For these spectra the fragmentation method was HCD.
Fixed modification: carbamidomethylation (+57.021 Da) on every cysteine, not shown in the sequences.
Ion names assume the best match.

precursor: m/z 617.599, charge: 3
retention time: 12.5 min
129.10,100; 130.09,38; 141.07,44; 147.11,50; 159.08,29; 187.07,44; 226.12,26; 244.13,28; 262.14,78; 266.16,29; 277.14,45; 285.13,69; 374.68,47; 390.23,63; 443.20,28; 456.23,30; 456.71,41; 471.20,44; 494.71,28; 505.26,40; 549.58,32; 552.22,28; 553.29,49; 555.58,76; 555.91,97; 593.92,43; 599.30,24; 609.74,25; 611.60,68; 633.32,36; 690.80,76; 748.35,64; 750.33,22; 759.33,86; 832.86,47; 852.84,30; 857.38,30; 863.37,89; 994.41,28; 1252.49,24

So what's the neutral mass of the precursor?
Evaluating 3 × (m/z − 1.00728) gives 1849.775 Da.

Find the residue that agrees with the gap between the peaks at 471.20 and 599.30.
The residue mass of lysine (K) is 128.09, which matches the gap of 128.10.

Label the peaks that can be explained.
147.11 is y1 +K, 262.14 is y2 +D, 390.23 is y3 +K, 505.26 is y4 +D, 633.32 is y5 +Q, 748.35 is y6 +D, 374.68 is y6++, 863.37 is y7 +D, 994.41 is y8 +M, 1252.49 is y10 +EE, 690.80 is y11++ +K, 759.33 is y12++ +H, 832.86 is y13++ +F, 555.58 is y13+++, 593.92 is y14+++ +D, 187.07 is b2 +AD, 471.20 is b4 +FH, 599.30 is b5 +K, 857.38 is b7 +EE, 494.71 is b8++ +M, 552.22 is b9++ +D, 609.74 is b10++ +D, 852.84 is b14++, 129.10 is y1-H2O, 130.09 is y1-NH3, 244.13 is y2-H2O, 750.33 is y12-H2O++, 159.08 is a2, 443.20 is a4, 611.60 is p-H2O+++, 266.16 is internal-HK, 285.13 is internal-FH, 555.91 is y13+++ iso1

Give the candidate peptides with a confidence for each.
ADFHKEEMDDQDKDK [99%]